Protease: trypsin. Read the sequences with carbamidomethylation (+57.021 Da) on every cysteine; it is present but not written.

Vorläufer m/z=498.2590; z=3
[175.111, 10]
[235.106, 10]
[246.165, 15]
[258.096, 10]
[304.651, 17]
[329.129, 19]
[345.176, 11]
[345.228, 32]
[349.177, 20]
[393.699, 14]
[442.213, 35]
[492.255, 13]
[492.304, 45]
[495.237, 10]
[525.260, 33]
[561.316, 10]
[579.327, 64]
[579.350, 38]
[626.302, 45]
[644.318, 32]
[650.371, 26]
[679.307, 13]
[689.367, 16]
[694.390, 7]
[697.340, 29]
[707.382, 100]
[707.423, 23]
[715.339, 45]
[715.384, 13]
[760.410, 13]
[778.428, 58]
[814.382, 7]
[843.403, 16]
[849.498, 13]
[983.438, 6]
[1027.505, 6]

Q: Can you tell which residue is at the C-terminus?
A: Arginine (R).

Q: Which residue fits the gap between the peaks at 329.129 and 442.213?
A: The observed gap, 113.084, agrees with the residue mass of leucine or isoleucine (L/I), 113.084.

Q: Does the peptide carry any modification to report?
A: None.

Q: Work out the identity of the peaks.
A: 235.106 (internal SF) | 246.165 (y2) | 258.096 (b2) | 329.129 (b3) | 345.176 (internal TTAA) | 345.228 (y3) | 442.213 (b4) | 492.255 (prec-H2O+++) | 492.304 (y4) | 525.260 (b5-H2O) | 561.316 (y5-H2O) | 579.327 (y5) | 626.302 (b6-H2O) | 644.318 (b6) | 650.371 (y6) | 689.367 (y7-H2O) | 697.340 (b7-H2O) | 707.382 (y7) | 715.339 (b7) | 760.410 (y8-H2O) | 778.428 (y8) | 843.403 (b9) | 849.498 (y9) | 983.438 (b11-H2O)

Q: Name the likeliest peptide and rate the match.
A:
* PCALTTAAGASFVAR (99%)

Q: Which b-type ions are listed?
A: b2, b3, b4, b6, b7 and b9.

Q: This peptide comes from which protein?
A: OorB subunit of 2-oxoglutarate:acceptor oxidoreductase (oorB, O68229, Helicobacter pylori), residues 157 to 171 (not unique: other genes encoding it, 8).

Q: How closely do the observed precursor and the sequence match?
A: Taking 498.2574 as the calculated m/z, the error equals +3.2 ppm.